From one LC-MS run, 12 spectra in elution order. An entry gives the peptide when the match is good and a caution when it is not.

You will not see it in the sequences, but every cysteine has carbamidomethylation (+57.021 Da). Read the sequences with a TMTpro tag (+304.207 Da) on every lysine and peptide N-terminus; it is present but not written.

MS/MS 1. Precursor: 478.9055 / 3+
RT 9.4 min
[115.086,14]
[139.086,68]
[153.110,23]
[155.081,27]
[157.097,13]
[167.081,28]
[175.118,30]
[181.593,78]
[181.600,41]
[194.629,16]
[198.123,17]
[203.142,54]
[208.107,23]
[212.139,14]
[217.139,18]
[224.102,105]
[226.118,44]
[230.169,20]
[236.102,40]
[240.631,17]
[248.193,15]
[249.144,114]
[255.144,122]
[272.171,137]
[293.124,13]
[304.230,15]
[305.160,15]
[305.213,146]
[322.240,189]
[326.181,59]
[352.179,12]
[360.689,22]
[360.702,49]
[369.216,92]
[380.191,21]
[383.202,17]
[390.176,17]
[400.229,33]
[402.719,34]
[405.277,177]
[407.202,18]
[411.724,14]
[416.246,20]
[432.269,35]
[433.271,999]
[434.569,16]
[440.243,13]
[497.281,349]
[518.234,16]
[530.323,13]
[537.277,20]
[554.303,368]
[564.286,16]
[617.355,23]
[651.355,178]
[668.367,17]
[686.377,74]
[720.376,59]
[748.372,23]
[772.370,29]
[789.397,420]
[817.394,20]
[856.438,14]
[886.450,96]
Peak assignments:
y1 +R: 175.118
y2 +P: 272.171
y3 +Q: 400.229
y4 +P: 497.281
y4^2: 249.144
y5 +G: 554.303
y6 +P: 651.355
y6^2: 326.181
b1 +Q: 433.271
b2 +P: 530.323
b3 +S: 617.355
y2-NH3: 255.144
y3-NH3: 383.202
y4-NH3^2: 240.631
y5-NH3: 537.277
y7-H3PO4: 720.376
y7-H3PO4^2: 360.689
b4-H3PO4: 686.377
a1: 405.277
int(PG): 155.081
int(PQ-CO): 198.123
int(PQ): 226.118
int(PGPQ): 380.191
whole tag: 305.213
Putative peptide: QPSS[Phospho]PGPQPR
Confidence: confident

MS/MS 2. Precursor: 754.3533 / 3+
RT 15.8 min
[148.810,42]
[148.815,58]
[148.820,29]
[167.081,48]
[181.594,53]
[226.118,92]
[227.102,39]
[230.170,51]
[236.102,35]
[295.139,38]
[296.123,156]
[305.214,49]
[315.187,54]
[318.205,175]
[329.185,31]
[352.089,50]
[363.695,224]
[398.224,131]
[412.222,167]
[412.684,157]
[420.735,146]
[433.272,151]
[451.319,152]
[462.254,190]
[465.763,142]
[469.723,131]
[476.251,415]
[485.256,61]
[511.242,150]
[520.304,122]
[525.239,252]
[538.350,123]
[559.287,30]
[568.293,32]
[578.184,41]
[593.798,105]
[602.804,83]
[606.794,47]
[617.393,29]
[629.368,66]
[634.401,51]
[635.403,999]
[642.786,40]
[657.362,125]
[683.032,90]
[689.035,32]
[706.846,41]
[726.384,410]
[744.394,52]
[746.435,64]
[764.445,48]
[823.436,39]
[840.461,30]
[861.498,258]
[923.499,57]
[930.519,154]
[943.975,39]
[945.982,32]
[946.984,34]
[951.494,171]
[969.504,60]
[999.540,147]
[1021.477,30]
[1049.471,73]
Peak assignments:
y1 +K: 451.319
y2 +S: 538.350
y3 +P: 635.403
y3^2: 318.205
y4 +E: 764.445
y5 +P: 861.498
y8^2 +PSS[Phospho]: 606.794
b1 +Q: 433.272
b2 +S: 520.304
b3 +H: 657.362
b3^2: 329.185
b4^2 +S[Phospho]: 412.684
b6 +PQ: 1049.471
b6^2: 525.239
y3-H2O: 617.393
y4-H2O: 746.435
y6-H3PO4: 930.519
y6-H3PO4^2: 465.763
b4-H3PO4: 726.384
b4-H3PO4^2: 363.695
b5-H3PO4: 823.436
b5-H3PO4^2: 412.222
b6-H3PO4: 951.494
b6-H3PO4^2: 476.251
b8-H3PO4^2: 568.293
a3: 629.368
a6: 1021.477
int(PQ): 226.118
int(PE): 227.102
int(PSS[Phospho]): 352.089
int(PSS[Phospho]PE): 578.184
whole tag: 305.214
Putative peptide: QSHS[Phospho]PQPSS[Phospho]PEPSK
Confidence: confident

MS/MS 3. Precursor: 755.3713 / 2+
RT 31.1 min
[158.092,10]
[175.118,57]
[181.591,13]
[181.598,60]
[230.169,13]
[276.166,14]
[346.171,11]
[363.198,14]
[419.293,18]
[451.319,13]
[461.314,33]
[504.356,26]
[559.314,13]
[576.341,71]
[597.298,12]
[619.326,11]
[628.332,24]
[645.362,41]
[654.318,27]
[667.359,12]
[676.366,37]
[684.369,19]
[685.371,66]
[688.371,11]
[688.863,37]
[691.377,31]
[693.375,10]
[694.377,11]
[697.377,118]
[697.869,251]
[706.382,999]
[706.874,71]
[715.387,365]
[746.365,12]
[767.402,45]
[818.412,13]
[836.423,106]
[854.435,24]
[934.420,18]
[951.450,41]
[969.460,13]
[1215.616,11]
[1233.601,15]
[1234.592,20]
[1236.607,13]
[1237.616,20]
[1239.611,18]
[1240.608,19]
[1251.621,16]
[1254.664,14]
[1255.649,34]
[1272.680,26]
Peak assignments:
y1 +R: 175.118
y2 +T: 276.166
y3 +S: 363.198
y5 +SF: 597.298
y6 +G: 654.318
y7 +L: 767.402
b1 +R: 461.314
b2 +D: 576.341
y1-NH3: 158.092
y3-NH3: 346.171
y8-H3PO4: 836.423
y9-H3PO4: 951.450
b2-NH3: 559.314
b3-H3PO4: 645.362
b9-H3PO4^2: 619.326
prec-H3PO4^2: 706.382
prec-H2O^2: 746.365
Putative peptide: RDS[Phospho]LGSFSTR
Confidence: confident

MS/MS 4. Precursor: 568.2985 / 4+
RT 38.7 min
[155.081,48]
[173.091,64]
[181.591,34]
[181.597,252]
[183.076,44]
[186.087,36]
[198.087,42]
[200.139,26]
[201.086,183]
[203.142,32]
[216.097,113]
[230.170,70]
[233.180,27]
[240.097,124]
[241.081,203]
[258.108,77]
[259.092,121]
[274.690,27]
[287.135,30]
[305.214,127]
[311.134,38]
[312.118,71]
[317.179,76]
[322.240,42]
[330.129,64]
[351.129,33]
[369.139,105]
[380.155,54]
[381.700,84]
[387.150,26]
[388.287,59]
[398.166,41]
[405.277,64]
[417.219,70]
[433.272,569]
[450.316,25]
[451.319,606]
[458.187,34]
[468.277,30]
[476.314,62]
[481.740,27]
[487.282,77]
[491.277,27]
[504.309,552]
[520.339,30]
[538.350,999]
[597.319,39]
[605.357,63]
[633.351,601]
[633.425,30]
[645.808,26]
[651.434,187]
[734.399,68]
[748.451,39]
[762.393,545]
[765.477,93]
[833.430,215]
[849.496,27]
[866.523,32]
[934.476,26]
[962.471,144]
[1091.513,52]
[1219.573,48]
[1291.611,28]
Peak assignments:
y1 +K: 451.319
y2 +S: 538.350
y3 +L: 651.434
y4 +N: 765.477
y5 +T: 866.523
b1 +Q: 433.272
b2 +A: 504.309
b3 +E: 633.351
b4 +E: 762.393
b5 +A: 833.430
b6 +E: 962.471
b7 +E: 1091.513
b8 +Q: 1219.573
y2-H2O: 520.339
y3-H2O: 633.425
y4-NH3: 748.451
y5-NH3: 849.496
b2-NH3: 487.282
a1: 405.277
a2: 476.314
a3: 605.357
a4: 734.399
a6: 934.476
int(AE-CO): 173.091
int(AE-H2O): 183.076
int(AN): 186.087
int(NT-H2O): 198.087
int(AE): 201.086
int(NT): 216.097
int(EQ-H2O): 240.097
int(EE-H2O): 241.081
int(EQ): 258.108
int(EE): 259.092
int(ANT): 287.135
int(AEE-H2O): 312.118
int(AEE): 330.129
int(EEQ-H2O): 369.139
int(EEQ): 387.150
int(AEEQ): 458.187
whole tag: 305.214
Putative peptide: QAEEAEEQANTNLSK
Confidence: confident

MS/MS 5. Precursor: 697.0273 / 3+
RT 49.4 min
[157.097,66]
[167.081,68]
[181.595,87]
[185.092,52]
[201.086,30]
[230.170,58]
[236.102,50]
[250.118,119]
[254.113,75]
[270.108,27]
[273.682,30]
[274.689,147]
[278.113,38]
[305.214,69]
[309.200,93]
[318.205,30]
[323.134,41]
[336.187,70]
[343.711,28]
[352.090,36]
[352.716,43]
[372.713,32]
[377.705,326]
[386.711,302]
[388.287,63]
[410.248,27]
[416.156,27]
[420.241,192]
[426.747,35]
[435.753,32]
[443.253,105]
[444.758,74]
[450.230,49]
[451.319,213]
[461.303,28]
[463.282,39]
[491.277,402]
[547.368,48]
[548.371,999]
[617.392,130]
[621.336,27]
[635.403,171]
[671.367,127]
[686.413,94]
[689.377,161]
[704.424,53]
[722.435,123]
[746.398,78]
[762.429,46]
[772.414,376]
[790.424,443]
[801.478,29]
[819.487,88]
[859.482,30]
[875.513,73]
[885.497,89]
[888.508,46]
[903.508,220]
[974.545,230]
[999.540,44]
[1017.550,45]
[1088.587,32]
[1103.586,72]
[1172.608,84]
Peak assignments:
y1 +K: 451.319
y2 +P: 548.371
y2^2: 274.689
y3 +S: 635.403
y3^2: 318.205
y4 +S: 722.435
y5 +P: 819.487
y5^2: 410.248
b1 +D: 420.241
b2 +A: 491.277
b4 +PT: 689.377
b5 +T: 790.424
b6 +L: 903.508
b7 +A: 974.545
b8 +E: 1103.586
y3-H2O: 617.392
y3-H2O^2: 309.200
y4-H2O: 704.424
y4-H2O^2: 352.716
y5-H2O: 801.478
y6-H3PO4: 888.508
y6-H3PO4^2: 444.758
y7-H3PO4: 1017.550
y8-H3PO4: 1088.587
b4-H2O: 671.367
b5-H2O: 772.414
b6-H2O: 885.497
b9-H3PO4: 1172.608
a2: 463.282
a5: 762.429
a6: 875.513
int(PS-CO): 157.097
int(PS-H2O): 167.081
int(PS): 185.092
int(AE): 201.086
int(S[Phospho]PS): 352.090
whole tag: 305.214
Putative peptide: DAPTTLAES[Phospho]PSSPK
Confidence: confident

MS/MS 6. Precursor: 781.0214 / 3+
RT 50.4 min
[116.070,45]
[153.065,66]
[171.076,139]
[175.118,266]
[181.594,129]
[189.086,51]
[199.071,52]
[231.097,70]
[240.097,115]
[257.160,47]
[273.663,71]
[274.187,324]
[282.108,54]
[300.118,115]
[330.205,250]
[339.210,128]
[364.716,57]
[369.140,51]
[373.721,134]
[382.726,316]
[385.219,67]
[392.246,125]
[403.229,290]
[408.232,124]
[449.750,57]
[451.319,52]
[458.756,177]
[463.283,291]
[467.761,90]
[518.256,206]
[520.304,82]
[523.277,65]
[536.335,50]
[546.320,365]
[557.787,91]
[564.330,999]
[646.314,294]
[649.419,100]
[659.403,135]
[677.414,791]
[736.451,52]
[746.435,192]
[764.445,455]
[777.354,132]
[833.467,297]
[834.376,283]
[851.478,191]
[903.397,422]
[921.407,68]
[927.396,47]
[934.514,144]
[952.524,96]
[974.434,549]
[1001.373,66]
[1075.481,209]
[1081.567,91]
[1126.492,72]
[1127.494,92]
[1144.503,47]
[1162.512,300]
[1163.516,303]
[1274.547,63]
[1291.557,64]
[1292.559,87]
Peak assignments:
y1 +R: 175.118
y2 +V: 274.187
y3 +E: 403.229
y4 +D: 518.256
y5 +Q: 646.314
y6 +M: 777.354
y7 +G: 834.376
y8 +S[Phospho]: 1001.373
b1 +S: 392.246
b2 +A: 463.283
b3 +T: 564.330
b4 +L: 677.414
b5 +S: 764.445
b6 +S: 851.478
b7 +T: 952.524
b8 +E: 1081.567
y2-NH3: 257.160
y3-H2O: 385.219
y8-H3PO4: 903.397
y9-H3PO4: 974.434
y10-H3PO4: 1075.481
y11-H3PO4: 1162.512
y12-H3PO4: 1291.557
b3-H2O: 546.320
b4-H2O: 659.403
b5-H2O: 746.435
b6-H2O: 833.467
b7-H2O: 934.514
a3: 536.335
a4: 649.419
a5: 736.451
int(ST-H2O): 171.076
int(ST): 189.086
int(TE): 231.097
y11-H3PO4 iso1: 1163.516
y12-H3PO4 iso1: 1292.559
Putative peptide: SATLSSTESTAS[Phospho]GMQDEVR
Confidence: confident

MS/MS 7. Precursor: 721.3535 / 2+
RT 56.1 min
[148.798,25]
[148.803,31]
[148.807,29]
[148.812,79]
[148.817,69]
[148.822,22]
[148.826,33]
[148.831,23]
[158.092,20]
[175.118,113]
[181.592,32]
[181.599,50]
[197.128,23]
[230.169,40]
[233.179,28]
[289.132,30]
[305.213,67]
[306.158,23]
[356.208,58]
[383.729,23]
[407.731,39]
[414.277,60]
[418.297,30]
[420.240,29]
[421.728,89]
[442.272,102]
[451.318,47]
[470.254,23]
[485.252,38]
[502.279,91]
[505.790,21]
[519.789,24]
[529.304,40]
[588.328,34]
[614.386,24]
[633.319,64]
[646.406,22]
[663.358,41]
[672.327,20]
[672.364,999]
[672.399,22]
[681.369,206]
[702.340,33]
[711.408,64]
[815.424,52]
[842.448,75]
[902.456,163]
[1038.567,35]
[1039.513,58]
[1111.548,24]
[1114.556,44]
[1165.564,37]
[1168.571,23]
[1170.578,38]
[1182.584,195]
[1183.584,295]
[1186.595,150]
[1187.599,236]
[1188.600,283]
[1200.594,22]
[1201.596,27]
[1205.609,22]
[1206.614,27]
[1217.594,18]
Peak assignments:
y1 +R: 175.118
y2 +M: 306.158
y4 +PV: 502.279
y5 +M: 633.319
b1 +H: 442.272
b2 +S: 529.304
y1-NH3: 158.092
y2-NH3: 289.132
y4-NH3: 485.252
y6-H3PO4: 702.340
y7-H3PO4: 815.424
y8-H3PO4: 902.456
b4-H3PO4: 711.408
b4-H3PO4^2: 356.208
b5-H3PO4: 842.448
b5-H3PO4^2: 421.728
b6-H3PO4^2: 470.254
b7-H3PO4: 1038.567
b7-H3PO4^2: 519.789
a1: 414.277
a3: 614.386
prec-H3PO4^2: 672.364
int(PV): 197.128
whole tag: 305.213
Putative peptide: HSIS[Phospho]MPVMR
Confidence: confident

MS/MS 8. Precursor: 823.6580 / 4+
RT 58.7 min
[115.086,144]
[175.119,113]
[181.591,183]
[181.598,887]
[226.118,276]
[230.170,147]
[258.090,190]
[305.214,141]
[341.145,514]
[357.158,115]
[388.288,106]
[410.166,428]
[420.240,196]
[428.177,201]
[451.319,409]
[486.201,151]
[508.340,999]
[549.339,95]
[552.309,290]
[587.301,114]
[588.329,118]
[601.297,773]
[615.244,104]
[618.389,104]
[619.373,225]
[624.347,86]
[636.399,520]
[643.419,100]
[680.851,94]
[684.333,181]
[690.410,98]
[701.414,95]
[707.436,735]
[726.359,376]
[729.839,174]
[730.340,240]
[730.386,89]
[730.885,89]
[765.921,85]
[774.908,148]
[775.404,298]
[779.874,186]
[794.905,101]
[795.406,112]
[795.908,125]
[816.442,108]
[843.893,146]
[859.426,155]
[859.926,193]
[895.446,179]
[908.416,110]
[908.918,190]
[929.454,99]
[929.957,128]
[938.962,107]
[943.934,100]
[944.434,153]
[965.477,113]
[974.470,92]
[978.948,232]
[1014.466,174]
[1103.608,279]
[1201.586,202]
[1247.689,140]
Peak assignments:
y1 +K: 451.319
y2 +G: 508.340
y3 +Q: 636.399
y4 +A: 707.436
y9: 1247.689
y9^2: 624.347
b8: 1201.586
b8^2: 601.297
b10^2 +PC: 729.839
b12^2 +VE: 843.893
b13^2 +E: 908.416
b14^2 +A: 943.934
y3-H2O: 618.389
y3-NH3: 619.373
y4-NH3: 690.410
b3-H2O: 643.419
b8-H3PO4: 1103.608
b8-H3PO4^2: 552.309
b10-H3PO4^2: 680.851
b11-H3PO4^2: 730.386
b12-H3PO4^2: 794.905
b13-H3PO4^2: 859.426
int(QP): 226.118
int(PC): 258.090
int(PQD): 341.145
int(PCV): 357.158
int(PQDS): 428.177
int(PCVE): 486.201
int(PCVEE): 615.244
whole tag: 305.214
b10^2 iso1: 730.340
b11-H3PO4^2 iso1: 730.885
b12-H3PO4^2 iso1: 795.406
b12-H3PO4^2 iso2: 795.908
b13-H3PO4^2 iso1: 859.926
b13^2 iso1: 908.918
b14^2 iso1: 944.434
Putative peptide: RISSSS[Phospho]AQPCVEEASAPQDSLAQGK
Confidence: unlikely
Not ruled out: RISSS[Phospho]SAQPCVEEASAPQDSLAQGK - unlikely; RISS[Phospho]SSAQPCVEEASAPQDSLAQGK - unlikely; RIS[Phospho]SSSAQPCVEEASAPQDSLAQGK - unlikely

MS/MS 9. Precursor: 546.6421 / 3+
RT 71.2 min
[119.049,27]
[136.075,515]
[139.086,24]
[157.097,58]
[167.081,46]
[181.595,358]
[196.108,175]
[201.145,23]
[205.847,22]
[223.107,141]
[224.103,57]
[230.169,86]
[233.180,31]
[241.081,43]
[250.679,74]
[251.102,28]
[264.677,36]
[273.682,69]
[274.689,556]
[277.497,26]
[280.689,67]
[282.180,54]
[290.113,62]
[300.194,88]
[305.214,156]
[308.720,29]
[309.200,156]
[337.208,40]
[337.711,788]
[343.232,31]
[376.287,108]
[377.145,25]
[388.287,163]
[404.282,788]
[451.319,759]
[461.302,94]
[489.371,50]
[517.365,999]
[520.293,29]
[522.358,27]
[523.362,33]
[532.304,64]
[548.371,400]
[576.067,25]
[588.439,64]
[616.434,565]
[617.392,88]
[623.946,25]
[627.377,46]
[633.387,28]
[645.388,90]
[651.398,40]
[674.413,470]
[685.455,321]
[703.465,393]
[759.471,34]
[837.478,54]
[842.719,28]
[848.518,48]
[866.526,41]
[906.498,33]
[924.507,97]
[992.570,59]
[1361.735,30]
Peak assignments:
y1 +K: 451.319
y2 +P: 548.371
y2^2: 274.689
b1 +V: 404.282
b2 +L: 517.365
b3 +V: 616.434
b4 +S: 703.465
b5 +Y: 866.526
y3-H3PO4: 617.392
y3-H3PO4^2: 309.200
y4-H3PO4: 674.413
y4-H3PO4^2: 337.711
y5-H3PO4: 837.478
y6-H3PO4: 924.507
b4-H2O: 685.455
b5-H2O: 848.518
b7-H3PO4: 992.570
a1: 376.287
a2: 489.371
a3: 588.439
int(SY-CO): 223.107
int(SY): 251.102
immonium Y: 136.075
whole tag: 305.214
Putative peptide: VLVSYGS[Phospho]PK
Confidence: confident

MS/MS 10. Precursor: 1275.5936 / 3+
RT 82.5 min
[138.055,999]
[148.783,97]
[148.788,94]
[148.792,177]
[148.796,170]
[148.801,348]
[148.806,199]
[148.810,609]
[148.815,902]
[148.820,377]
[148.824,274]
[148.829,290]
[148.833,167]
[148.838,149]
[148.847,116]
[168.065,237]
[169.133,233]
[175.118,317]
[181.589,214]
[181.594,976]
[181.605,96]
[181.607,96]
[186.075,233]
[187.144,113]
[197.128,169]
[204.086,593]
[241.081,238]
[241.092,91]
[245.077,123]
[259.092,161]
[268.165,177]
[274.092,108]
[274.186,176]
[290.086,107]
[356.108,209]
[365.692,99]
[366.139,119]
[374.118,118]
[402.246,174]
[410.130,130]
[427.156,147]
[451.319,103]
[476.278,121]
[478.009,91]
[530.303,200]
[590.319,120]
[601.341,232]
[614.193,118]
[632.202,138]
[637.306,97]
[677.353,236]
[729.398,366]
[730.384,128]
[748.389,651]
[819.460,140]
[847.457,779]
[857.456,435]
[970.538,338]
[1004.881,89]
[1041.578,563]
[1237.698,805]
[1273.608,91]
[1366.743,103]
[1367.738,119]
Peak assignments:
y1 +R: 175.118
y2 +V: 274.186
y3 +Q: 402.246
y4 +Q: 530.303
y5 +A: 601.341
y6 +Q: 729.398
y7 +Q: 857.456
y8 +L: 970.538
y9 +A: 1041.578
y11 +PV: 1237.698
y12 +E: 1366.743
b2 +GN: 476.278
b3 +N: 590.319
b4 +S: 677.353
b5 +A: 748.389
b6 +V: 847.457
b5-H2O: 730.384
b11-H3PO4: 1273.608
a6: 819.460
int(PVA): 268.165
int(EED-H2O): 356.108
int(EED): 374.118
y12 iso1: 1367.738
Putative peptide: GNNSAVGS[Phospho]NADLTIEEDEEEEPVALQQAQQVR
Confidence: confident

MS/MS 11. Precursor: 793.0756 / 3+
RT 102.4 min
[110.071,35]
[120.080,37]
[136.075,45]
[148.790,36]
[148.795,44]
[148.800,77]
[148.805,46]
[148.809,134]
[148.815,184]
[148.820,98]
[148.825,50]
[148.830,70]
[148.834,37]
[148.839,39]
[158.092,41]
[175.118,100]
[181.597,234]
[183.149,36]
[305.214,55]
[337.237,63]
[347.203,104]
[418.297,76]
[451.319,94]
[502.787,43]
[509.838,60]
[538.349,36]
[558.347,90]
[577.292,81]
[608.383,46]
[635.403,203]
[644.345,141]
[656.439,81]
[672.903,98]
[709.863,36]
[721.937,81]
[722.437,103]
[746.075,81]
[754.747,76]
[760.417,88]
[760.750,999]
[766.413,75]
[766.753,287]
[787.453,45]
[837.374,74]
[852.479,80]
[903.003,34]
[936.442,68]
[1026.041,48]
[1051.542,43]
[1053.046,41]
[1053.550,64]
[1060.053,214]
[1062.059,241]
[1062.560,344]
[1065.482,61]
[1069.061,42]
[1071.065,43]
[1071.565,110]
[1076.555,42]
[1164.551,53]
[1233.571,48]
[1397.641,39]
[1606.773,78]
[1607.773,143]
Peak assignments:
y1 +R: 175.118
y3 +TA: 347.203
y5 +TE: 577.292
y7 +ME: 837.374
y8 +V: 936.442
y9 +E: 1065.482
y10 +V: 1164.551
b1 +L: 418.297
b3^2 +VR: 337.237
y1-NH3: 158.092
y11-H3PO4: 1233.571
y14-H3PO4: 1606.773
b3-NH3: 656.439
b7-H3PO4^2: 558.347
b10-H3PO4^2: 721.937
b11-H3PO4^2: 787.453
prec-H3PO4^3: 760.417
immonium Y: 136.075
whole tag: 305.214
b10-H3PO4^2 iso1: 722.437
y14-H3PO4 iso1: 1607.773
Putative peptide: LVRPLYS[Phospho]VEVMETETAR
Confidence: confident

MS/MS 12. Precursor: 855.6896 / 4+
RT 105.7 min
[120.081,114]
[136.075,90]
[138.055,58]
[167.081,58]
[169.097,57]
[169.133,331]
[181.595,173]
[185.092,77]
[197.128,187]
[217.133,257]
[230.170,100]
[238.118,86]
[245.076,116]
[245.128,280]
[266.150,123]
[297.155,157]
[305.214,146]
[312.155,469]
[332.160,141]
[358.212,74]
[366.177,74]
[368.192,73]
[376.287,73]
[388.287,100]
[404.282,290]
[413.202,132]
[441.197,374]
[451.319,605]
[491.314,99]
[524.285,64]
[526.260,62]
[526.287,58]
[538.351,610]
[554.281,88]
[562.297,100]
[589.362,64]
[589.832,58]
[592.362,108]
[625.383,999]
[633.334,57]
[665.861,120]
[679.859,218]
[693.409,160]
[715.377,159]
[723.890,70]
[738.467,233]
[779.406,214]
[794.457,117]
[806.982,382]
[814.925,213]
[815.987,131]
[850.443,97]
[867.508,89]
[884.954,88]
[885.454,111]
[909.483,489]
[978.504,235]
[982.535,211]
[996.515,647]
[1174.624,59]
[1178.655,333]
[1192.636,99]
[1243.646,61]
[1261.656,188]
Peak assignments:
y1 +K: 451.319
y2 +S: 538.351
y3 +S: 625.383
y4 +L: 738.467
y5 +E: 867.508
y6 +D: 982.535
y8 +PV: 1178.655
y8^2: 589.832
b1 +V: 404.282
b2 +S: 491.314
b3 +T: 592.362
b4 +T: 693.409
b5 +T: 794.457
b6 +D: 909.483
b7 +S: 996.515
b9 +PV: 1192.636
b7-H2O: 978.504
b9-H2O: 1174.624
b10-H3PO4: 1261.656
a1: 376.287
int(SP-H2O): 167.081
int(PA): 169.097
int(PV-CO): 169.133
int(SP): 185.092
int(PV): 197.128
int(PF-CO): 217.133
int(DE): 245.076
int(PF): 245.128
int(PAQ): 297.155
int(PVD): 312.155
int(SPF): 332.160
int(PFI): 358.212
int(PAQA): 368.192
int(PVDE): 441.197
int(PAQAAS): 526.260
int(PVDEL): 554.281
immonium F: 120.081
whole tag: 305.214
Putative peptide: VSTTTDSPVS[Phospho]PAQAASPFIPVDELSSK
Confidence: confident

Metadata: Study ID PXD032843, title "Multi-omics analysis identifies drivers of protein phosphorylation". The sample was prepared from Mus musculus. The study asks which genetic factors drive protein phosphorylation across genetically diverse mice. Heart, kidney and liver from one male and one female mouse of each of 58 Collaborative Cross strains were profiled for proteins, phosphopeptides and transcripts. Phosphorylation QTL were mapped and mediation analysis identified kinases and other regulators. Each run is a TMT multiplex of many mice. Recorded for this sample: strain: Collaborative Cross strains (mixed in multiplex); material: heart; treatment: fasted 6 hours; extract: Fe-NTA phosphopeptide enrichment; multiplexed samples: male and female mice of 58 Collaborative Cross strains plus pooled reference. Digestion of the proteins employed trypsin. Fragmentation by HCD.